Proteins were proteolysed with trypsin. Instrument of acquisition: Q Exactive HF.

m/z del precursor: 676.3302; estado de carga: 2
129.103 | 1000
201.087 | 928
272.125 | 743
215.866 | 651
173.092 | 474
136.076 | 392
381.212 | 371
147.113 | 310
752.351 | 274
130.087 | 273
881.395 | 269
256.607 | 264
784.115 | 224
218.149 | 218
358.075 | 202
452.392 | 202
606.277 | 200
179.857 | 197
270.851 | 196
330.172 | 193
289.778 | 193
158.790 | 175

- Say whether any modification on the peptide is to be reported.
  Modifications to report: none.

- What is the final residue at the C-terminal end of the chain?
  Lysine (K)

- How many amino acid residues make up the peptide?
  13 amino acid residues.

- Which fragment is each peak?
  147.11 is y1, 218.15 is y2, 381.21 is y3, 752.35 is y7, 881.40 is y8, 201.09 is b2, 272.13 is b3, 129.10 is y1-H2O, 130.09 is y1-NH3, 173.09 is a2, 136.08 is imm(Y)

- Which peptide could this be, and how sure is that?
  AEAAKEAANDYAK
Certainty: high, 99%

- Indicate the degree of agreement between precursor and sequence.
  The calculated m/z is 676.3281, so the error is +3.2 ppm.

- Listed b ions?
  b2 and b3.

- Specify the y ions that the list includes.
  y1, y2, y3, y7 and y8.